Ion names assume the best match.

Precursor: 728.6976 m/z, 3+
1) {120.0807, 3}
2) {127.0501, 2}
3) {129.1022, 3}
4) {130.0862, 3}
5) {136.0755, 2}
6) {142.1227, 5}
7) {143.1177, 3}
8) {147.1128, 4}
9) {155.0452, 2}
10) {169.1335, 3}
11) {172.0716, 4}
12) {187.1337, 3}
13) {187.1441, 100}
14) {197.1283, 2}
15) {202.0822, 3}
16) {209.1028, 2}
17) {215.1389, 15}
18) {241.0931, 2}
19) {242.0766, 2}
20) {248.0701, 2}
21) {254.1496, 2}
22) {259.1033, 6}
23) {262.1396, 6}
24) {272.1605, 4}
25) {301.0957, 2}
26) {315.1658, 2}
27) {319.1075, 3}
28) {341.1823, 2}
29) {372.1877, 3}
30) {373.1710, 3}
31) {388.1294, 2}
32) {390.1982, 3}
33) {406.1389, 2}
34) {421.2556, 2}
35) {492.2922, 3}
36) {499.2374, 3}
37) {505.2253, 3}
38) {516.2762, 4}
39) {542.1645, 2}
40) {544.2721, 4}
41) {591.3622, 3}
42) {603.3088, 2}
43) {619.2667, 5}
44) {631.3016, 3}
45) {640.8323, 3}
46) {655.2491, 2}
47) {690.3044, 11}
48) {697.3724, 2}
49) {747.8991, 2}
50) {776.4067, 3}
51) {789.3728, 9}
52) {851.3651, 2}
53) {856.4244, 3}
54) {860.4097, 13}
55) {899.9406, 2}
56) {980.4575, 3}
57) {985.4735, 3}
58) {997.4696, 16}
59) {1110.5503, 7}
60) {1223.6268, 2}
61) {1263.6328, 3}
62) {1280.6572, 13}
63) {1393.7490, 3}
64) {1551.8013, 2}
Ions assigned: 147.1128 y1 +K, 262.1396 y2 +D, 390.1982 y3 +Q, 505.2253 y4 +N[Deamidated], 619.2667 y5 +N, 690.3044 y6 +A, 789.3728 y7 +V, 860.4097 y8 +A, 997.4696 y9 +H, 499.2374 y9^2, 1110.5503 y10 +I, 1223.6268 y11 +L, 1280.6572 y12 +G, 640.8323 y12^2, 1393.7490 y13 +I, 697.3724 y13^2, 1551.8013 y15 +GT, 776.4067 y15^2, 856.4244 y16^2 +C[Carbamidomethyl], 899.9406 y17^2 +S, 985.4735 y19^2 +GN, 215.1389 b2 +TI, 272.1605 b3 +G, 129.1022 y1-H2O, 130.0862 y1-NH3, 372.1877 y3-H2O, 373.1710 y3-NH3, 1263.6328 y12-NH3, 197.1283 b2-H2O, 254.1496 b3-H2O, 187.1441 a2, 172.0716 internal-GN, 202.0822 internal-NS, 209.1028 internal-HA, 241.0931 internal-GNS-H2O, 248.0701 internal-SC[Carbamidomethyl], 259.1033 internal-GNS, 301.0957 internal-C[Carbamidomethyl]GT-H2O, 319.1075 internal-C[Carbamidomethyl]GT, 406.1389 internal-SC[Carbamidomethyl]GT, 421.2556 internal-GLIH
Putative peptide: TIGNSC[Carbamidomethyl]GTIGLIHAVANN[Deamidated]QDK (strong, 95%)
Calculated mass: 2183.0641 Da; Mass error: +3.2 ppm; Bond coverage: 18 of 20; Order taken from the database: T1-I2, G7-T8

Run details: Taxonomy: Homo sapiens. Fragmentation mode: HCD.